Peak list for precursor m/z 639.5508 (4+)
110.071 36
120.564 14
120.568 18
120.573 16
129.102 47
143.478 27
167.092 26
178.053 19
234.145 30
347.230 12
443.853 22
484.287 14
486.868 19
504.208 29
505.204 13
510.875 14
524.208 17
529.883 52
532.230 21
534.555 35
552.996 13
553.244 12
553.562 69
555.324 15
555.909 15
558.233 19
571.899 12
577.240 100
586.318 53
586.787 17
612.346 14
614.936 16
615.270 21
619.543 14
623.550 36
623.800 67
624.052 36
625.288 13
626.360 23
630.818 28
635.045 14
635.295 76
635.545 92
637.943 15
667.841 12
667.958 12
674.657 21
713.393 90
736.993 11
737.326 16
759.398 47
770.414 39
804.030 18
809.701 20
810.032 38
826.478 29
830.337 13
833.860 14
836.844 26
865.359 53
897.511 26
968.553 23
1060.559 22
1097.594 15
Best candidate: KM[Oxidation]EESRDDQH[Carbamidomethyl]EEAALSAAHLSK (prob. 40%); KM[Oxidation]EESRDDQHE[Carbamidomethyl]EAALSAAHLSK (prob. 15%)
The fragments leave the site open.
Labelled peaks (first sequence):
110.071 36 immonium H
120.564 14 unknown
120.568 18 unknown
120.573 16 unknown
129.102 47 y1-18
143.478 27 unknown
167.092 26 unknown
178.053 19 unknown
234.145 30 y2
347.230 12 y3
443.853 22 b10^3+
484.287 14 y4
486.868 19 b11^3+
504.208 29 b8^2+
505.204 13 unknown
510.875 14 unknown
524.208 17 H[Carbamidomethyl]EEA internal
529.883 52 b12^3+
532.230 21 unknown
534.555 35 unknown
552.996 13 unknown
553.244 12 unknown
553.562 69 b13^3+
555.324 15 y5
555.909 15 unknown
558.233 19 unknown
571.899 12 unknown
577.240 100 b14^3+
586.318 53 unknown
586.787 17 unknown
612.346 14 unknown
614.936 16 b15^3+
615.270 21 b15^3+ iso1
619.543 14 unknown
623.550 36 parent-64^4+
623.800 67 parent-64^4+ iso1
624.052 36 parent-64^4+ iso2
625.288 13 unknown
626.360 23 y6
630.818 28 unknown
635.045 14 parent-18^4+
635.295 76 parent-17^4+
635.545 92 parent-17^4+ iso1
637.943 15 unknown
667.841 12 unknown
667.958 12 unknown
674.657 21 y18^3+
713.393 90 y7
736.993 11 b19^3+
737.326 16 b19^3+ iso1
759.398 47 unknown
770.414 39 unknown
804.030 18 unknown
809.701 20 y21^3+
810.032 38 y21^3+ iso1
826.478 29 y8
830.337 13 unknown
833.860 14 unknown
836.844 26 unknown
865.359 53 b14^2+
897.511 26 y9
968.553 23 y10
1060.559 22 unknown
1097.594 15 y11

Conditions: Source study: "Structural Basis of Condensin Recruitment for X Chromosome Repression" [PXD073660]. Material from Caenorhabditis elegans was analysed. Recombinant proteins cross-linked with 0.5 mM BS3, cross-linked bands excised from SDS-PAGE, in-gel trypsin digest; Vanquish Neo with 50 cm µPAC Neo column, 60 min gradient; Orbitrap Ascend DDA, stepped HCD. Sample details: treatment: BS3 cross-linking; dose: 0.5 mM BS3; extract: in-gel trypsin digest of cross-linked bands. Proteins were digested with trypsin. The measurements were made on Orbitrap Ascend.